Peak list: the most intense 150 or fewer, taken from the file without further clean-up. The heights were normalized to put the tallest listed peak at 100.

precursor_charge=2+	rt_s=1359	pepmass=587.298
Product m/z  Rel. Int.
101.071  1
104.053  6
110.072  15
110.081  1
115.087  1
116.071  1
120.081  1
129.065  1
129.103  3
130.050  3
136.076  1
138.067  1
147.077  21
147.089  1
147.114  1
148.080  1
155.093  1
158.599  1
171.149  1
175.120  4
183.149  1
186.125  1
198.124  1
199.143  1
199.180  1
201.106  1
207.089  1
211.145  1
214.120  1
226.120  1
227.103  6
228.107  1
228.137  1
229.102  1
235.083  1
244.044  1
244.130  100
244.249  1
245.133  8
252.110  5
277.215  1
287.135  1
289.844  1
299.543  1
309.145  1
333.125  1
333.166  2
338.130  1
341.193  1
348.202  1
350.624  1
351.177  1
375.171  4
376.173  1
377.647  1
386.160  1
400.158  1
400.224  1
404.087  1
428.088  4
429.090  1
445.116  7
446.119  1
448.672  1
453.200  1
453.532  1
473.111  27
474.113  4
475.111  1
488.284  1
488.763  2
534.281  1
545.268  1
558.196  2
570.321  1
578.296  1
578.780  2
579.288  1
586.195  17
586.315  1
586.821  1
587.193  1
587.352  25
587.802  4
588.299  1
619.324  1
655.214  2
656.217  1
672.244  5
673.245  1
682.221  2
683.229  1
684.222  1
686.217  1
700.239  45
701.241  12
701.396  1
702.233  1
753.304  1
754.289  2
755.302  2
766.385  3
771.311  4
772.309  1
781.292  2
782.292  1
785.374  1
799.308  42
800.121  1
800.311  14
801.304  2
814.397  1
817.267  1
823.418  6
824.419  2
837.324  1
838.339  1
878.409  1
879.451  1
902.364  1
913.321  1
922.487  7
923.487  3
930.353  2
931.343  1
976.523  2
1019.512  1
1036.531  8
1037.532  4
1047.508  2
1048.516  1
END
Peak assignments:
- 175.120: y(1) +R
- 488.284: y(4) +VVD
- 619.324: y(5) +M
- 823.418: y(7) +GF
- 922.487: y(8) +V
- 1036.531: y(9) +N
- 252.110: b(2) +HN
- 351.177: b(3) +V
- 785.374: b(7)
- 1019.512: y(9)-NH3
- 235.083: b(2)-NH3
- 333.166: b(3)-H2O
- 578.296: p-H2O 2+
- 578.780: p-NH3 2+
- 104.053: immonium M
- 110.072: immonium H
- 120.081: immonium F
- 824.419: y(7) 13C
- 923.487: y(8) 13C
- 1037.532: y(9) 13C
Peptide: HNVGFMVVDR
Confidence: 99%
PTMs: none | Chemical formula: C51H80N16O14S | Monoisotopic mass: 1172.5761 Da | Matched intensity: 14% | Protein: Peptidyl-tRNA hydrolase (pth, A0A1M6CUZ0) | Order not fixed by the main ion series: G4-F5, V8-D9

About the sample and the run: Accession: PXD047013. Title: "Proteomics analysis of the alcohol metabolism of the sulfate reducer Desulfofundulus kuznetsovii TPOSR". Species: Desulfofundulus sp. TPOSR. The sample: strain: TPOSR (DSM 110707); genome: GCF_011393055.1; material: cells; treatment: lactate (20 mM) as electron donor; time: mid-exponential phase. Protease used: trypsin. The instrument in this experiment was Orbitrap Exploris 480; ions were fragmented by HCD.